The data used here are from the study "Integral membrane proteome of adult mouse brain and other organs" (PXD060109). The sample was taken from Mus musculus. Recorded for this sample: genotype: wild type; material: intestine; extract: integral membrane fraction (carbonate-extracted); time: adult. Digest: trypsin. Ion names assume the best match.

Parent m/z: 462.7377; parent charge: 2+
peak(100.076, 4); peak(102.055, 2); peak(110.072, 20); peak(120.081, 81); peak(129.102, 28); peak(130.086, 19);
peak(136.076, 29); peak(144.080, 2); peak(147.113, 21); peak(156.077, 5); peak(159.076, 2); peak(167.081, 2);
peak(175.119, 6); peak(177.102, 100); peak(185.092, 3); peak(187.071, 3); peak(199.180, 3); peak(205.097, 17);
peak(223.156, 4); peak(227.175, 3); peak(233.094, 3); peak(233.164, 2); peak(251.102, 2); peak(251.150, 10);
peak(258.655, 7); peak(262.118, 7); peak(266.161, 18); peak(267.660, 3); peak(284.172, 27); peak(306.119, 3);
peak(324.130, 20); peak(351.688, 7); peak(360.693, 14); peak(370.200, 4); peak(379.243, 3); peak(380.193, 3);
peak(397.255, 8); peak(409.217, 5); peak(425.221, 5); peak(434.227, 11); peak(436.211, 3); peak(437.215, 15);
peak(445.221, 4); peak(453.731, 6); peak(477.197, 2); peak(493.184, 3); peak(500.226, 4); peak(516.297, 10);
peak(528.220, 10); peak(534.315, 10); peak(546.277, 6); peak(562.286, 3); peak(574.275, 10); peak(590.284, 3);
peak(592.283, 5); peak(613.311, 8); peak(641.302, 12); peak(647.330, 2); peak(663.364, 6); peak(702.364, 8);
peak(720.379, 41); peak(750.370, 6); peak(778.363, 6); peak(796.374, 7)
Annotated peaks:
102.055	immonium E
110.072	immonium H
120.081	immonium F
129.102	y1-H2O
130.086	y1-NH3
147.113	y1
159.076	int GE-CO
177.102	a2
187.071	int GE
205.097	b2
223.156	int HI-CO
251.150	int HI
262.118	b3
266.161	y2-H2O
267.660	y4(2+)
284.172	y2
306.119	int GEH-H2O
324.130	int GEH
351.688	y6-H2O(2+)
360.693	y6(2+)
379.243	y3-H2O
380.193	int EHI
397.255	y3
425.221	y7-H2O(2+)
434.227	y7(2+)
437.215	int GEHI
453.731	prec-H2O(2+)
500.226	a5
528.220	b5
534.315	y4
613.311	a6
641.302	b6
702.364	y6-H2O
720.379	y6
750.370	a7
778.363	b7
Candidate: GFGEHIHK
Chance of being right: 99%
Modifications: none | Formula: C42H61N13O11 | Error: -0.5 ppm | Share of listed intensity explained: 79% | Cleavages seen: 7 of 7 | Protein match: Sucrase-isomaltase, intestinal (Sis, F8VQM5) | Position in protein: 230-237 | Species: Mus musculus | Order taken from the database: none